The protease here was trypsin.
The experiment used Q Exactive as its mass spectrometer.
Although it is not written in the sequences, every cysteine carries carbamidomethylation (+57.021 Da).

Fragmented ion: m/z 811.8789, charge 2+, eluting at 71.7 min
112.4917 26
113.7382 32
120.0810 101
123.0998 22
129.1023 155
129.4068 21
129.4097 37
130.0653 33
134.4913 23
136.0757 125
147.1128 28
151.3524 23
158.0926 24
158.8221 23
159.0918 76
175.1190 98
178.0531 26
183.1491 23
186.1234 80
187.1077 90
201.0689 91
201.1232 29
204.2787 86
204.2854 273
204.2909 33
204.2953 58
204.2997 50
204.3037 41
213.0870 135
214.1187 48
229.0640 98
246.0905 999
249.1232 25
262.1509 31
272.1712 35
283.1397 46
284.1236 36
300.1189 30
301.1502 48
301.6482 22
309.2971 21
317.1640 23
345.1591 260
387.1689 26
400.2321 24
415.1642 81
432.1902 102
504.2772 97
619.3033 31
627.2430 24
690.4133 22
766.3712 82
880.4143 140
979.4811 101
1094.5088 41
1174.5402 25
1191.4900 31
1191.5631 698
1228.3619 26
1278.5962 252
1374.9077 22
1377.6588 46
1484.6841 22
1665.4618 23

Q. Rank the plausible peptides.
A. MNVSPDVNFDELSR - 99%

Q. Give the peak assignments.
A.
b2	246.09
y10	1191.56
b3	345.16
y11	1278.60
y7	880.41
int(PD)	213.09
b4	432.19
y8	979.48
immonium F	120.08
y1	175.12
b2-NH3	229.06
y4	504.28
int(VS)	187.11
y6	766.37
b4-NH3	415.16
int(NV-CO)	186.12
int(NVS)	301.15
int(NV)	214.12
y12	1377.66
int(NVS-H2O)	283.14
y9	1094.51
y5	619.30
y2	262.15
int(SPD)	300.12
int(LS)	201.12
y10-NH3	1174.54
b6-NH3	627.24
y1-NH3	158.09
a3	317.16

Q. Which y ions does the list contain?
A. y1, y2, y4, y5, y6, y7, y8, y9, y10, y11 and y12.

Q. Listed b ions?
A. b2, b3 and b4.

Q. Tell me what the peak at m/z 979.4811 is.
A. m/z 979.4811 is due to y8, that is, the last 8 residues (VNFDELSR), charge 1+.

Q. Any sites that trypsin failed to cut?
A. Zero missed sites.